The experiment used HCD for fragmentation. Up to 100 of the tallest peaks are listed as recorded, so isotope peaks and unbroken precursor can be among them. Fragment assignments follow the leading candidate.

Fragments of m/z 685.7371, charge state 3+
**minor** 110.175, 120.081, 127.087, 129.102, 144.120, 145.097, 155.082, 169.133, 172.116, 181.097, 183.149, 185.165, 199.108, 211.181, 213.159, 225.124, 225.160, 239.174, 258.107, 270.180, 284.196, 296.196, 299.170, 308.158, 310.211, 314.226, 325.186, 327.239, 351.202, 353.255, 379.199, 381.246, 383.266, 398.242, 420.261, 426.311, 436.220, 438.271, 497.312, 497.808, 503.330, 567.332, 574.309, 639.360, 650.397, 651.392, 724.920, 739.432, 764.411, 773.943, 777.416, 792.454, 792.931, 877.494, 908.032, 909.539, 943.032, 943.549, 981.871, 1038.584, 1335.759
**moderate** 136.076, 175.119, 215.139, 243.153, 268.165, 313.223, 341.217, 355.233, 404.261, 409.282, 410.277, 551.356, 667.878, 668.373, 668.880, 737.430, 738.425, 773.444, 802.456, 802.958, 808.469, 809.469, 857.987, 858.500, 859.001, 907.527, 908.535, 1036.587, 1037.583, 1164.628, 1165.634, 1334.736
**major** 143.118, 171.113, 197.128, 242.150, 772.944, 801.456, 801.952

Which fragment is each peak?
- y1, 175.119
- y3, 404.261
- y4, 503.330
- y5, 650.397
- y6, 737.430
- y7, 808.469
- y8, 907.527
- y9, 1036.587
- y10, 1164.628
- y11++, 639.360
- y12, 1334.736
- y12++, 667.878
- y14++, 772.944
- y15++, 801.456
- y16++, 857.987
- y18++, 943.032
- b2, 171.113
- b3, 242.150
- b4, 341.217
- y10-NH3++, 574.309
- y15-H2O++, 792.454
- y15-NH3++, 792.931
- a2, 143.118
- a4, 313.223
- int. GP-CO, 127.087
- int. GP, 155.082
- int. VL-CO, 185.165
- int. VL, 213.159
- int. QE, 258.107
- int. LGP, 268.165
- int. VLG, 270.180
- int. AVL, 284.196
- int. GLQ, 299.170
- int. GPLG, 325.186
- int. AAVL, 355.233
- F immonium, 120.081
- a2 13C, 144.120
- b2 13C, 172.116
- b3 13C, 243.153
- a4 13C, 314.226
- y14++ 13C, 773.444
- y14++ 13C2, 773.943
- y15++ 13C, 801.952
- y15++ 13C2, 802.456
- y15++ 13C3, 802.958
- y7 13C, 809.469
- y8 13C, 908.535
- y8 13C2, 909.539
- y9 13C, 1037.583
- y9 13C2, 1038.584
- y10 13C, 1165.634

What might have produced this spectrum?
VAAVLGPLGLQEVASFVTKR, probability 99%